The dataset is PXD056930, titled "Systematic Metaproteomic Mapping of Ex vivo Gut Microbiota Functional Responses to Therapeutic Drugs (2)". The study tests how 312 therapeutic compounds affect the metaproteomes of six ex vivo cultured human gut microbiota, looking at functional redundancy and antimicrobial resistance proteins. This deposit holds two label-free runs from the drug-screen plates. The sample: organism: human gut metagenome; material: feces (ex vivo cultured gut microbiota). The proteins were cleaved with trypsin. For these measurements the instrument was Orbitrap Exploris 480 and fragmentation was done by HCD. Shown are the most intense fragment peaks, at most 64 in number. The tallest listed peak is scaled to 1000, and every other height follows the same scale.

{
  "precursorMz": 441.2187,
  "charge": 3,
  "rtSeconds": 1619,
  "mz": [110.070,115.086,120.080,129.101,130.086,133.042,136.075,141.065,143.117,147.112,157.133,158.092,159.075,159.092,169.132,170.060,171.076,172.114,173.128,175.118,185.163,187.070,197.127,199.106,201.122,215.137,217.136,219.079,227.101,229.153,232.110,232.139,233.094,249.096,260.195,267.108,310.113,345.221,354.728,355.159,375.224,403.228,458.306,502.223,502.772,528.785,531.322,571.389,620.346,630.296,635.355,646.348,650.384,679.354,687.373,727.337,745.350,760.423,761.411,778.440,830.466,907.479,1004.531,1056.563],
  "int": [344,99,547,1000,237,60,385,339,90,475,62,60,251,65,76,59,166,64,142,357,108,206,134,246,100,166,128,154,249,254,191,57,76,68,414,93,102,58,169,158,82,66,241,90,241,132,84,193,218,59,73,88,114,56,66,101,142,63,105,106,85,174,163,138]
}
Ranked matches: {"ADMPEQFKDLK": 0.99}
PTMs: none
Chemical formula: C58H92N14O19S
Theoretical neutral mass: 1320.6384 Da
Error: -3.1 ppm
Share of listed intensity explained: 42%
Backbone bonds with an ion: 8 of 10
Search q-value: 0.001
Neutral mass: 1320.634 Da
Order not shown by the fragments: A1-D2, F7-K8
Peak identities: imm F 120.08, y1-H2O 129.10, y1-NH3 130.09, y1 147.11, a2 159.08, b2 187.07, y2 260.20, int PEQ 355.16, y3 375.22, int PEQF 502.22, y8²⁺ 502.77, y5 650.38, int PEQFKD 745.35, y6-H2O 760.42, y6-NH3 761.41, y6 778.44, y7 907.48, y8 1004.53